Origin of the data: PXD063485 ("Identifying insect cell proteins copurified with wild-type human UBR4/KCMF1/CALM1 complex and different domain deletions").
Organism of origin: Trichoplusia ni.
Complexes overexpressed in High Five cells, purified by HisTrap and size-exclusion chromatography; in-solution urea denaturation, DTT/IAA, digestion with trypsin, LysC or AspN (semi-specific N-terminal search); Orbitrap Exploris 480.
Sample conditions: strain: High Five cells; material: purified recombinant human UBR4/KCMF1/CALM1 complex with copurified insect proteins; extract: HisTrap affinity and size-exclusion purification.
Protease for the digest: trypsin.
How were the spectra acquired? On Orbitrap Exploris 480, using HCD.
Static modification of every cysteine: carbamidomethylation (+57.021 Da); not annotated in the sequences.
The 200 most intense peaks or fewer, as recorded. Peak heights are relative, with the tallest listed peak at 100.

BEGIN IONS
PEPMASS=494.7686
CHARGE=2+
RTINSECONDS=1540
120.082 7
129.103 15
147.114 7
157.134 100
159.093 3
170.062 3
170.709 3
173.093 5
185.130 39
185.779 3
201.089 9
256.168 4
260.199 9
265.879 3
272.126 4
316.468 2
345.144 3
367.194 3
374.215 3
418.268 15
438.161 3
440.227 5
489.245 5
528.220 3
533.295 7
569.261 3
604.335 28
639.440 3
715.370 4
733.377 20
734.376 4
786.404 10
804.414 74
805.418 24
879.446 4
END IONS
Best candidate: ALAEADGTLK - 0.99
Molecular formula: C42H73N11O16; Calculated mass: 987.5237 Da; Bond coverage: 7 of 9; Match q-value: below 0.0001; Species: Trichoplusia ni; Residues whose order the peaks leave open: A1-L2, G7-T8
Annotated peaks: 129.103 = y1-18; 147.114 = y1; 157.134 = a2; 173.093 = int(AE-28); 185.130 = b2; 201.089 = int(AE); 256.168 = b3; 260.199 = y2; 272.126 = int(AEA); 345.144 = int(ADGT); 367.194 = y7^2; 418.268 = y4; 533.295 = y5; 604.335 = y6; 715.370 = y7-18; 733.377 = y7; 734.376 = y7 M+1; 786.404 = y8-18; 804.414 = y8; 805.418 = y8 M+1